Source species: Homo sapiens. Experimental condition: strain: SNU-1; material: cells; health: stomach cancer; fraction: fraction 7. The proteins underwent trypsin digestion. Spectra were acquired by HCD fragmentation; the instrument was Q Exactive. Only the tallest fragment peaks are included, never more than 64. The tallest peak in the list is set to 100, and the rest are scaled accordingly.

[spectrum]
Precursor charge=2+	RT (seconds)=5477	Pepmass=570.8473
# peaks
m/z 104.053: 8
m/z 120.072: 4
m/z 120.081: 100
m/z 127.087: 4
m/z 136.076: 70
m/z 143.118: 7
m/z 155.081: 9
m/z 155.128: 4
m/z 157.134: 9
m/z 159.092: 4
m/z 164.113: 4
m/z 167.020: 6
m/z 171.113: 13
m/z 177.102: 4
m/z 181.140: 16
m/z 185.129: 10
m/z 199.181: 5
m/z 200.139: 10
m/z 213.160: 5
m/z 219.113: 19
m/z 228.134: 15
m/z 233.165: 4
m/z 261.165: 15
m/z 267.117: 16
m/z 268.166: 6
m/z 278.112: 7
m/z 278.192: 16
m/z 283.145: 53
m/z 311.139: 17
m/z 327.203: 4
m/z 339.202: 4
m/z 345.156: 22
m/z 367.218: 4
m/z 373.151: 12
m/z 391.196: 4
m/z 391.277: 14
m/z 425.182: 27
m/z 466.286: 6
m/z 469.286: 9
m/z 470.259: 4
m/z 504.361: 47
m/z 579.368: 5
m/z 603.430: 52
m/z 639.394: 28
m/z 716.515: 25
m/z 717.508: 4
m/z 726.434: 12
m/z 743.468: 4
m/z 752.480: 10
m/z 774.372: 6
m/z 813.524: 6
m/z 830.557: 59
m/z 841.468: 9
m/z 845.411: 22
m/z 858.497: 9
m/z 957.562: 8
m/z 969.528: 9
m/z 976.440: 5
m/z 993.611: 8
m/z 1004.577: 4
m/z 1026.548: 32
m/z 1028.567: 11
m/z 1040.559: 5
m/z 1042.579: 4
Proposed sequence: FYNLVLLPR(+6.02)
Confidence: confident
Modifications: a heavy SILAC label on R9 | Formula: C50[13C]6H87N13O12 | Monoisotopic mass: 1139.6798 Da | Precursor error: +0.2 ppm | Source protein: Bystin (BYSL, Q13895) | Residues: 249-257 | Organism: Homo sapiens | Residues the ladder does not order: none
Marked peaks:
- imm. F, 120.081
- imm. Y, 136.076
- y(1)-NH3, 164.113
- y(1), 181.140
- int. NL-CO, 200.139
- int. LV, 213.160
- int. NL, 228.134
- y(2)-NH3, 261.165
- int. YN, 278.112
- y(2), 278.192
- a(2), 283.145
- b(2), 311.139
- int. NLV, 327.203
- int. YNL, 391.196
- y(3), 391.277
- b(3), 425.182
- y(4), 504.361
- y(5), 603.430
- y(6), 716.515
- y(7)-NH3, 813.524
- y(7), 830.557
- y(8), 993.611